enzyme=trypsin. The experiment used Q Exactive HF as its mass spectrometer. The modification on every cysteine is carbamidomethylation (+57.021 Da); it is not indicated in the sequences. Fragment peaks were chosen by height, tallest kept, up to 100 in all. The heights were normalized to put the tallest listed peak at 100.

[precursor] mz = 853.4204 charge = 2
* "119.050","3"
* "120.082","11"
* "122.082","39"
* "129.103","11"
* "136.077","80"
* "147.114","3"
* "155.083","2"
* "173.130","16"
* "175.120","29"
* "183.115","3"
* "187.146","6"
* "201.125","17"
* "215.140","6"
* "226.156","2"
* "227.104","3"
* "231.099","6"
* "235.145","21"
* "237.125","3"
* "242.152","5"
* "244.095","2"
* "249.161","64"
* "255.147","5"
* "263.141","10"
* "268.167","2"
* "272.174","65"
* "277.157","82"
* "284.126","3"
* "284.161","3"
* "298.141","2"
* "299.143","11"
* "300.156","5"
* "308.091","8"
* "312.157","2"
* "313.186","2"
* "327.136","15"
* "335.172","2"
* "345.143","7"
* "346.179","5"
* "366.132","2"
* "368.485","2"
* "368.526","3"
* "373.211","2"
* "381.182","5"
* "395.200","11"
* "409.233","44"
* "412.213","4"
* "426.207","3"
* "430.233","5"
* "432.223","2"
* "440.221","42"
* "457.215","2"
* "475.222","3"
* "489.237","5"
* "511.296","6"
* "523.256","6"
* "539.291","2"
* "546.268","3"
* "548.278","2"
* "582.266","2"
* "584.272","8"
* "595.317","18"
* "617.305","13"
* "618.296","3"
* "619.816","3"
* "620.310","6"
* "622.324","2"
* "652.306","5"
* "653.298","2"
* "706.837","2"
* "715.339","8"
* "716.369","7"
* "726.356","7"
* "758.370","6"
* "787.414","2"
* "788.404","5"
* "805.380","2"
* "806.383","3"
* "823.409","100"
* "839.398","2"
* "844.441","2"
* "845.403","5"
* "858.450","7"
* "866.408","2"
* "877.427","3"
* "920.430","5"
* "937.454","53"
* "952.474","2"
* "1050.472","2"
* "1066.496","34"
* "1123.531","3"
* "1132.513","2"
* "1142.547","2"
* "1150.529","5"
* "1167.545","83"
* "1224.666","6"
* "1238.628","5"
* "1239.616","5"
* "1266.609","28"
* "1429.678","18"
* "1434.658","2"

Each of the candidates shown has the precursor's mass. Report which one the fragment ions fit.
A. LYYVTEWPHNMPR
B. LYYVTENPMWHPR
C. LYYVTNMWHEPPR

Candidate B: LYYVTENPMWHPR.

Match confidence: 99%
Labelled peaks: 136.08 = immonium Y, 173.13 = int VT-28, 175.12 = y1, 183.12 = int VT-18, 201.13 = int VT, 231.10 = int TE, 235.15 = int YV-28, 244.10 = int EN, 249.16 = a2, 255.15 = y2-17, 263.14 = int YV, 272.17 = y2, 277.16 = b2, 299.14 = int YY-28, 327.14 = int YY, 345.14 = int TEN, 409.23 = y3, 412.21 = y6(2+), 426.21 = int YYV, 440.22 = b3, 511.30 = a4, 539.29 = b4, 584.27 = y9(2+), 595.32 = y4, 622.32 = b5-18, 715.34 = y11(2+), 726.36 = y5, 806.38 = y6-17, 823.41 = y6, 920.43 = y7-17, 937.45 = y7, 1066.50 = y8, 1167.55 = y9, 1266.61 = y10, 1429.68 = y11, 1434.66 = b11